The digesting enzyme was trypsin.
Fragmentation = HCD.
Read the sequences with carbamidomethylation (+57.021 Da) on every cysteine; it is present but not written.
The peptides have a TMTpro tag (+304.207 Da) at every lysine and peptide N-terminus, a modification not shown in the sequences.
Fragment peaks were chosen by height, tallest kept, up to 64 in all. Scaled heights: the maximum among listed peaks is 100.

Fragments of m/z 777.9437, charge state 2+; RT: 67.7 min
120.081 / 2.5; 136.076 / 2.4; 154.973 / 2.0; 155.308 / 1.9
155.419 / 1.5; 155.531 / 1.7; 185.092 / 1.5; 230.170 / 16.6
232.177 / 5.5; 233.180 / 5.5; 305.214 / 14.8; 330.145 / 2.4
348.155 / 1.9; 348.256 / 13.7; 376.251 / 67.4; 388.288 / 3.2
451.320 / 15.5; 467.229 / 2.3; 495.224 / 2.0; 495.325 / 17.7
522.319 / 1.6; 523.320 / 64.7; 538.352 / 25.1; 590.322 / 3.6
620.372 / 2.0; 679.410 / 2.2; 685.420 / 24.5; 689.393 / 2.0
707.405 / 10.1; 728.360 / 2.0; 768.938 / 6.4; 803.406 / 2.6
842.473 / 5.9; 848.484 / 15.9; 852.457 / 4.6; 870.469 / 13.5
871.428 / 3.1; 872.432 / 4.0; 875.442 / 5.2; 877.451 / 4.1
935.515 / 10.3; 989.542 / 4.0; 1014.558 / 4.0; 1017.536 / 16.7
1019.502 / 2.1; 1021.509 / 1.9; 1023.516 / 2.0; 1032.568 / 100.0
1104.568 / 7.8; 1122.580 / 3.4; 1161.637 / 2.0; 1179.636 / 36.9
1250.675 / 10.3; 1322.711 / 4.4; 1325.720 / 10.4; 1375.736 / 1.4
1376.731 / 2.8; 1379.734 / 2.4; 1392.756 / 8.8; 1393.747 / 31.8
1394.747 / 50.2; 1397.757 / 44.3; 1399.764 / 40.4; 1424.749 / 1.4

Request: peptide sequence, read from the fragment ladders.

Converting the precursor at m/z 777.9437 (2+) to neutral mass gives 1553.873 Da.

Series: y; read from: C-terminus; start: water plus a proton (19.018):
y1 451.320: +432.302 = K(+304.21)
y2 538.352: +87.032 = S
y3 685.420: +147.068 = F
y4 848.484: +163.064 = Y
y5 935.515: +87.031 = S
y6 1032.568: +97.053 = P
y7 1179.636: +147.068 = F
From the last y ion up to MH+: 375.24 = A with the terminal +304.21

The b-ion series, read from the N-terminus, with a start of 1.007 (one proton):
b1 376.251: +375.244 = A with the terminal +304.21
b2 523.320: +147.069 = F
b3 620.372: +97.052 = P
b4 707.405: +87.033 = S
b5 870.469: +163.064 = Y
b6 1017.536: +147.067 = F
b7 1104.568: +87.032 = S
From: last b ion; to: whole peptide (MH+ - H2O); difference: 432.30 = K(+304.21)

Sequence matched: AFPSYFSK (theoretical mass 1553.874 Da).

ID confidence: confident, 99%
Annotated peaks:
120.081	F immonium
136.076	Y immonium
185.092	int. PS
305.214	whole tag
330.145	int. PSY-H2O
348.155	int. PSY
348.256	a1
376.251	b1
451.320	y1
495.224	int. FPSY
495.325	a2
523.320	b2
538.352	y2
590.322	y7++
620.372	b3
679.410	a4
685.420	y3
689.393	b4-H2O
707.405	b4
768.938	parent-H2O++
842.473	a5
848.484	y4
852.457	b5-H2O
870.469	b5
935.515	y5
989.542	a6
1014.558	y6-H2O
1017.536	b6
1032.568	y6
1104.568	b7
1179.636	y7